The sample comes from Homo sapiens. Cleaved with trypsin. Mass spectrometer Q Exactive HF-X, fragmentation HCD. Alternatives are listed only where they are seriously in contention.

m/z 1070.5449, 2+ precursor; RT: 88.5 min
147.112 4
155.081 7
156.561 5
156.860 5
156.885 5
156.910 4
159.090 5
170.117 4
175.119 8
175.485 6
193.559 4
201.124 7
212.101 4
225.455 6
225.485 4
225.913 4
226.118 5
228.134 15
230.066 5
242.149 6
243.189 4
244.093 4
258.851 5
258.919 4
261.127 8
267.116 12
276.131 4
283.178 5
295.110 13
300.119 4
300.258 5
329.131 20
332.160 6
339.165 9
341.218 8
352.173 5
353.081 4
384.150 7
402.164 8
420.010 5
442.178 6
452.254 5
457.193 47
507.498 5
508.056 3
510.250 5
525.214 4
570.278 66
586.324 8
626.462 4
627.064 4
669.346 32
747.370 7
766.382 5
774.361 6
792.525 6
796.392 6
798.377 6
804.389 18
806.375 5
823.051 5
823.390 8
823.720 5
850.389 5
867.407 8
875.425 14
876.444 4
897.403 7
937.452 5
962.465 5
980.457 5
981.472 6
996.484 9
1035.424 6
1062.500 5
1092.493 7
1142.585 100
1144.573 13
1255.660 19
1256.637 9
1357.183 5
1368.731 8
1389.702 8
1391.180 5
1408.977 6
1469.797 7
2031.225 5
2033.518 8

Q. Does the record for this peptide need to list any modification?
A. No, there is none to report.

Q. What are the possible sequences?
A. MYFTQTLLPGLAGPSGEMVK
Estimated confidence: 99%

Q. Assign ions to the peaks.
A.
ion	m/z
y1	147.112
y7	747.370
y8	804.389
y9	875.425
y12	1142.585
y13	1255.660
y15	1469.797
b2	295.110
b3	442.178
b4-H2O	525.214
b7-H2O	867.407
b8-NH3	981.472
a2	267.116
int AGP	226.118
int GLA	242.149

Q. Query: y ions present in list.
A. y1, y7, y8, y9, y12, y13 and y15.